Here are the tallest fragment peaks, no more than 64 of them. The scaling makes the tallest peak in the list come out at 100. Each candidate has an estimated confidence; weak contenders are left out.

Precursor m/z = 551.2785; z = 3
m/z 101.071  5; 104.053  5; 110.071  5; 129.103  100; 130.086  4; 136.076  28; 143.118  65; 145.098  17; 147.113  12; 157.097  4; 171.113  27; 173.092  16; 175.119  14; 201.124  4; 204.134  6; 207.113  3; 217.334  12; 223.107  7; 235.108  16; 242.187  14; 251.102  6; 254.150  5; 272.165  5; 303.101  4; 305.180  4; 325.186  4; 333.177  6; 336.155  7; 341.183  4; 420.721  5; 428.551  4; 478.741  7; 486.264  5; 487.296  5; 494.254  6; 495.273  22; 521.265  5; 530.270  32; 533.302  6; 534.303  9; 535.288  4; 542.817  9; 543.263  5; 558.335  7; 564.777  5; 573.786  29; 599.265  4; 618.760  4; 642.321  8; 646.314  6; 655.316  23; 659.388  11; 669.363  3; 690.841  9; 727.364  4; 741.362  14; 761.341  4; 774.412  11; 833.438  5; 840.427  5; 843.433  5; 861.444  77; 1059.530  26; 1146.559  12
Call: AVTAYSPEDEKKGEK (almost certain, 99%)
PTMs: none; Formula: C71H114N18O27; Calculated monoisotopic mass: 1650.8101 Da; Precursor mass error: +2.2 ppm; Matched intensity: 62%; Backbone bonds with an ion: 8 of 14; From protein: Uncharacterized protein KIAA0513 (KIAA0513, O60268); Residues: 274-288; Taxon: Homo sapiens; Precursor neutral mass: 1650.814 Da
Fragment matches:
147.113 → y(1)
333.177 → y(3)
833.438 → y(7)
1059.530 → y(9)
530.270 → y(9)^2
1146.559 → y(10)
573.786 → y(10)^2
655.316 → y(11)^2
690.841 → y(12)^2
741.362 → y(13)^2
171.113 → b(2)
129.103 → y(1)-H2O
130.086 → y(1)-NH3
521.265 → y(9)-H2O^2
564.777 → y(10)-H2O^2
646.314 → y(11)-H2O^2
254.150 → b(3)-H2O
325.186 → b(4)-H2O
143.118 → a(2)
145.098 → TA-CO internal
173.092 → TA internal
201.124 → VT internal
207.113 → AY-CO internal
223.107 → YS-CO internal
235.108 → AY internal
251.102 → YS internal
336.155 → TAY internal
599.265 → PEDEK internal
727.364 → PEDEKK internal
136.076 → imm Y
Looks chimeric with: LKSDTAAAAVR, 2+, precursor 551.82. Ions: y(1) 175.119, b(2) 242.187, y(5) 487.296, y(6) 558.335, y(7) 659.388, y(8) 774.412, y(9) 861.444

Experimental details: Taxonomy: Homo sapiens. Recorded for this sample: material: brain tissue; clinical group: idiopathic Parkinson's disease. The peptides come from proteins digested with trypsin. Acquisition details: instrument Q Exactive HF, fragmentation HCD.